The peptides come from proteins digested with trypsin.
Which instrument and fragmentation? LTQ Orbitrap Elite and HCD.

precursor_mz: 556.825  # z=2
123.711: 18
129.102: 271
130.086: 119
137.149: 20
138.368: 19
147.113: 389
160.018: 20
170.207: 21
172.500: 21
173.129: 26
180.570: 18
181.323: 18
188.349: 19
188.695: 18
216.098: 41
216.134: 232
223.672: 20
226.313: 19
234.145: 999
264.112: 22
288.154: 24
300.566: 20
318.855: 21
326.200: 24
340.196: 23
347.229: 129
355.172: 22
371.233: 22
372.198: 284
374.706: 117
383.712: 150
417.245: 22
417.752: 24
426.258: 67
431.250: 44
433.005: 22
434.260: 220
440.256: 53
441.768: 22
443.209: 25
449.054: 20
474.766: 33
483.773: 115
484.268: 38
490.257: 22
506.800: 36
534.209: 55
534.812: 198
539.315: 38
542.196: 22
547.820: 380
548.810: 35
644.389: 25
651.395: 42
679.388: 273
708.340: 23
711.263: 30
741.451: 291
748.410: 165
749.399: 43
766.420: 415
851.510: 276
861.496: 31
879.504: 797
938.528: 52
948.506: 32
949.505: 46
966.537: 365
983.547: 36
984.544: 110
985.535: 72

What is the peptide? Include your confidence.
TNRPPISISK
Certainty: high, 99%

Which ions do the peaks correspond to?
y1-18 at 129.102, y1-17 at 130.086, y1 at 147.113, b2 at 216.098, y2-18 at 216.134, y2 at 234.145, int(SIS) at 288.154, b6^2 at 340.196, y3 at 347.229, b3-17 at 355.172, y7^2 at 371.233, b3 at 372.198, b7-18^2 at 374.706, b7^2 at 383.712, b8-18^2 at 431.250, y4 at 434.260, b8^2 at 440.256, b9-18^2 at 474.766, b9^2 at 483.773, precursor-18^2 at 547.820, a6 at 651.395, b6 at 679.388, y7 at 741.451, b7-18 at 748.410, b7-17 at 749.399, b7 at 766.420, a8 at 851.510, b8-18 at 861.496, b8 at 879.504, b9-17 at 949.505, b9 at 966.537

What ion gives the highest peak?
It is y2 at m/z 234.145: the last 2 residues (SK), charge 1+.

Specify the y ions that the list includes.
y1, y2, y3, y4 and y7.

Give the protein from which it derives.
Large ribosomal subunit protein eL18A (rpl1801, Q10192), residues 56 to 65; the same sequence is also encoded elsewhere (other genes: 1).